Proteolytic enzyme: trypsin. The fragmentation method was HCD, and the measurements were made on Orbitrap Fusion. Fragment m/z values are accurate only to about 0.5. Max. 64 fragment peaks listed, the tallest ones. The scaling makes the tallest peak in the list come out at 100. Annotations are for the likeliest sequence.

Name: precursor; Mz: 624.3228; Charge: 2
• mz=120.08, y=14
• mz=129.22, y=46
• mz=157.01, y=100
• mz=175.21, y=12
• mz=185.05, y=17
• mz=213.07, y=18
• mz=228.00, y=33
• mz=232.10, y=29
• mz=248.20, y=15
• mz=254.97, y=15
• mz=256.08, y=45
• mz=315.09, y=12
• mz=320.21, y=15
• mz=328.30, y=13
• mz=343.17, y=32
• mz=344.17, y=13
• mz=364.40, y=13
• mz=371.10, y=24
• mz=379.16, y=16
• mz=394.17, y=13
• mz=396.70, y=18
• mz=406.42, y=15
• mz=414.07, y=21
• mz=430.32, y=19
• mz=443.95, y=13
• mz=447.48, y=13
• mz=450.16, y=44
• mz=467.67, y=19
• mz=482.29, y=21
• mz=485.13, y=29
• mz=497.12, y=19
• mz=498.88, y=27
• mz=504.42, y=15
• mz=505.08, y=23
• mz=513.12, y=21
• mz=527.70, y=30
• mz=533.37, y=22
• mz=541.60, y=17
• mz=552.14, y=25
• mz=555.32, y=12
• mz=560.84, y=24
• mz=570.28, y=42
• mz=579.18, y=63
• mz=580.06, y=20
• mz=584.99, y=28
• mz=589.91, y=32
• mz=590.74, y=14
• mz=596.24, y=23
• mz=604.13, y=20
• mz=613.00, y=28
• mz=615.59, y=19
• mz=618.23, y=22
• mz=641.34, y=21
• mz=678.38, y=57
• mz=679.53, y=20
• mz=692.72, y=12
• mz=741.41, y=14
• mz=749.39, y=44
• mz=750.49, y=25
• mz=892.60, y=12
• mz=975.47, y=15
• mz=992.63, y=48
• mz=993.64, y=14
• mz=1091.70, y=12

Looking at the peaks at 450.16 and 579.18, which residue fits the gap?
The gap is 129.02, which matches glutamate (E), residue mass 129.04.

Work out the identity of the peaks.
  120.08 imm F
  129.22 a1
  157.01 b1
  228.00 a2
  232.10 y2
  256.08 b2
  343.17 a3
  371.10 b3
  379.16 y3
  450.16 y4
  552.14 b5-H2O
  570.28 b5
  579.18 y5
  580.06 y5 iso1
  678.38 y6
  679.53 y6 iso1
  749.39 y7
  750.49 y7 iso1

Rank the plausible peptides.
1) (carb)-IVDQAVEAFGR	0.85
2) other	0.15

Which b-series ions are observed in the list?
b1, b2, b3 and b5.

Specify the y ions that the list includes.
y2, y3, y4, y5, y6 and y7.

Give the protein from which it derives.
NAD(P)-dependent oxidoreductase (BK022_08690, A0A1S1P6N7), residues 110 to 120 (shared; other genes: 1).